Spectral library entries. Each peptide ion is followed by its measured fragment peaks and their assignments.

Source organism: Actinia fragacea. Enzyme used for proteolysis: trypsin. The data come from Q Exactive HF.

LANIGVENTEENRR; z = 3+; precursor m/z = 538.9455
<peaks>
101.071 (0.04),
102.055 (0.04) [Imm-E],
110.071 (0.06),
112.087 (0.05) [Imm-R-NH3],
120.080 (0.03),
126.055 (0.03),
129.102 (0.10) [internal GV-CO],
133.043 (0.03),
136.075 (0.17),
147.112 (0.03),
157.097 (0.04) [internal GV],
157.133 (0.34) [a_2+],
159.076 (0.03),
171.076 (0.03),
175.118 (0.13) [y_1+],
179.048 (0.11),
183.112 (0.03),
185.128 (0.26) [b_2+],
186.087 (0.06) [internal AN],
189.086 (0.08),
200.138 (0.19) [internal NI-CO],
210.102 (0.04),
217.081 (0.05),
228.133 (0.07) [internal NI],
285.154 (0.04) [internal NIG],
290.079 (0.04),
298.095 (0.04),
299.170 (0.19) [b_3+],
352.196 (0.06),
384.258 (0.04),
393.223 (0.03),
411.179 (0.03),
422.209 (0.03),
442.882 (0.04),
445.260 (0.04) [y_3+],
459.721 (0.12) [y_7++],
524.241 (0.10) [y_8++],
555.231 (0.03),
557.276 (0.02) [y_4-NH3+],
573.775 (0.08) [y_9++],
587.304 (0.04),
588.305 (0.05),
593.775 (0.03) [y_10-NH3++],
602.286 (1.00) [y_10++],
607.275 (0.03),
658.827 (0.27) [y_11++],
663.821 (0.05),
668.313 (0.04),
707.335 (0.12) [y_12-NH3++],
715.848 (0.64) [y_12++],
721.333 (0.03),
742.853 (0.13) [y_13-NH3++],
751.367 (0.42) [y_13++],
756.854 (0.05),
757.354 (0.05),
762.346 (0.04),
807.363 (0.03),
843.409 (0.04),
891.385 (0.04),
901.408 (0.05) [y_7-NH3+],
1030.450 (0.07) [y_8-NH3+],
1047.470 (0.04) [y_8+],
1049.459 (0.04),
1186.542 (0.04) [y_10-NH3+]
</peaks>
Estimated confidence: 99%

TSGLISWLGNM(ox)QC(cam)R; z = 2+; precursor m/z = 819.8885
<peaks>
102.733 (0.10),
149.434 (0.10),
154.102 (0.12),
163.030 (0.11),
175.118 (0.21) [y_1+],
189.964 (0.13),
192.314 (0.10),
193.304 (0.11),
228.097 (0.15) [b_3-H2O+],
243.400 (0.11),
246.107 (0.65) [b_3+],
258.142 (0.14) [internal SGL],
279.133 (0.36),
331.196 (0.41) [a_4+],
335.150 (0.10) [y_2+],
341.181 (0.24) [b_4-H2O+],
359.190 (0.56) [b_4+],
444.279 (0.12),
477.093 (0.13),
523.870 (0.12),
603.700 (0.11),
717.302 (0.43) [y_6-CH4SO+],
740.331 (0.13),
781.303 (0.85) [y_6+],
830.387 (0.36) [y_7-CH4SO+],
833.415 (0.14),
894.382 (0.58) [y_7+],
1016.464 (0.21) [y_8-CH4SO+],
1042.394 (0.12),
1067.820 (0.12),
1080.464 (0.35) [y_8+],
1103.498 (0.62) [y_9-CH4SO+],
1167.498 (1.00) [y_9+],
1216.578 (0.27) [y_10-CH4SO+]
</peaks>
Estimated confidence: 99%

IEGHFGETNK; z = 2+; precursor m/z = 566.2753
<peaks>
101.071 (0.16),
102.055 (0.16) [Imm-E],
110.071 (0.86) [Imm-H],
129.102 (1.00) [y_1-H2O+],
130.086 (0.24) [y_1-NH3+],
136.075 (0.15),
147.112 (0.51) [y_1+],
167.092 (0.15) [internal GH-CO],
175.118 (0.09),
183.112 (0.10),
195.087 (0.26) [internal GH],
201.123 (0.18),
204.133 (0.12),
209.090 (0.08),
213.086 (0.08) [internal ET-H2O],
215.138 (0.43) [a_2+],
226.118 (0.22),
226.154 (0.08),
231.096 (0.09) [internal ET],
235.118 (0.16),
241.081 (0.15),
243.133 (0.14) [b_2+],
244.127 (0.08) [y_2-NH3+],
244.164 (0.84),
251.149 (0.12),
253.092 (0.11),
261.154 (0.12) [y_2+],
323.170 (0.11),
324.129 (0.08) [internal EGH],
342.154 (0.13) [internal GHF],
362.202 (0.20) [y_3+],
366.175 (0.09),
369.138 (0.24),
409.218 (0.23) [a_4+],
416.700 (0.21) [y_7++],
427.691 (0.12),
435.196 (0.15),
437.212 (0.14) [b_4+],
445.210 (0.37) [y_8++],
446.222 (0.08),
453.209 (0.16),
500.725 (0.20) [y_9-H2O++],
501.240 (0.10),
502.179 (0.08),
509.731 (0.21) [y_9++],
524.772 (0.17),
528.216 (0.13),
538.297 (0.07),
545.289 (0.17),
548.264 (0.46) [y_5+],
556.285 (0.09) [a_5+],
556.770 (0.13),
557.269 (0.14) [p-H2O++],
584.278 (0.10) [b_5+],
657.257 (0.07),
674.332 (0.15),
695.331 (0.54) [y_6+],
745.369 (0.19),
871.400 (0.09),
872.384 (0.08) [y_8-NH3+],
889.410 (0.42) [y_8+],
903.411 (0.12),
1000.439 (0.08) [y_9-H2O+],
1018.451 (0.24) [y_9+]
</peaks>
Estimated confidence: 99%

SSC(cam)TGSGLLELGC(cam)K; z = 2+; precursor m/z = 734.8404
<peaks>
102.055 (0.11) [Imm-E],
104.053 (0.13),
105.066 (0.09),
110.071 (0.19),
120.080 (0.32),
129.065 (0.12),
129.102 (0.44) [y_1-H2O+],
130.085 (0.11) [y_1-NH3+],
133.043 (1.00) [Imm-C(cam)],
136.075 (0.23),
147.076 (0.22) [a_2+],
147.112 (0.33) [y_1+],
169.096 (0.09),
171.076 (0.16),
175.071 (0.28) [b_2+],
201.122 (0.11),
212.102 (0.17),
226.081 (0.12),
226.117 (0.12),
229.117 (0.12),
234.089 (0.14) [internal C(cam)T-CO],
244.091 (0.12),
246.180 (0.25),
260.195 (0.09),
262.083 (0.10) [internal C(cam)T],
263.138 (0.31),
307.141 (0.19) [y_2+],
317.090 (0.36) [b_3-H2O+],
327.129 (0.14),
343.141 (0.19),
345.139 (0.28),
364.163 (0.59) [y_3+],
372.222 (0.22),
376.185 (0.76),
401.202 (0.19),
442.208 (0.09),
451.212 (0.22),
461.274 (0.17),
474.195 (0.09),
475.197 (0.10),
475.251 (0.11),
477.247 (0.66) [y_4+],
489.216 (0.10),
489.266 (0.25),
506.330 (0.22),
580.249 (0.20),
588.281 (0.28) [y_5-H2O+],
606.288 (0.43) [y_5+],
717.309 (0.10),
719.372 (0.48) [y_6+],
723.345 (0.13),
751.346 (0.14),
804.363 (0.15),
832.458 (0.14) [y_7+],
852.438 (0.09),
889.476 (0.52) [y_8+],
901.414 (0.48),
976.510 (0.37) [y_9+],
1002.463 (0.13),
1015.515 (0.09) [y_10-H2O+],
1033.530 (0.99) [y_10+],
1085.561 (0.09),
1134.578 (0.64) [y_11+],
1363.683 (0.09)
</peaks>
Estimated confidence: 99%

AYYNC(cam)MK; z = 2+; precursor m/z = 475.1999
<peaks>
101.071 (0.04),
102.055 (0.03),
104.053 (0.02) [Imm-M],
110.071 (0.04),
119.049 (0.02),
120.080 (0.04),
129.102 (0.11) [y_1-H2O+],
130.086 (0.05) [y_1-NH3+],
131.117 (0.01),
133.042 (0.06) [Imm-C(cam)],
136.075 (1.00) [Imm-Y],
141.102 (0.02),
147.112 (0.09) [y_1+],
158.092 (0.01),
159.091 (0.01),
169.096 (0.01),
173.128 (0.03),
175.118 (0.04),
183.112 (0.03),
201.122 (0.02),
207.112 (0.61) [a_2+],
210.568 (0.01),
216.079 (0.02),
217.081 (0.02),
230.112 (0.01),
235.106 (0.08) [b_2+],
240.133 (0.02),
246.125 (0.01),
257.159 (0.03),
258.144 (0.08),
262.139 (0.01),
264.082 (0.02) [internal C(cam)M-CO],
274.121 (0.01),
275.079 (0.05) [internal NC(cam)],
275.170 (0.05),
278.112 (0.06) [internal YN],
278.152 (0.06) [y_2+],
288.202 (0.01),
289.204 (0.02),
292.076 (0.02) [internal C(cam)M],
295.139 (0.02),
299.137 (0.05),
311.170 (0.04),
347.133 (0.05),
376.217 (0.05),
386.201 (0.01),
406.120 (0.01) [internal NC(cam)M],
410.148 (0.02),
421.154 (0.01) [y_3-NH3+],
438.142 (0.15) [internal YNC(cam)],
438.182 (0.16) [y_3+],
457.274 (0.06),
478.173 (0.02),
491.242 (0.01),
535.198 (0.04) [y_4-NH3+],
552.223 (0.16) [y_4+],
562.279 (0.02),
575.315 (0.01),
657.363 (0.01),
675.361 (0.02),
698.258 (0.03) [y_5-NH3+],
715.285 (0.43) [y_5+],
835.388 (0.02),
878.349 (0.05) [y_6+]
</peaks>
Estimated confidence: 99%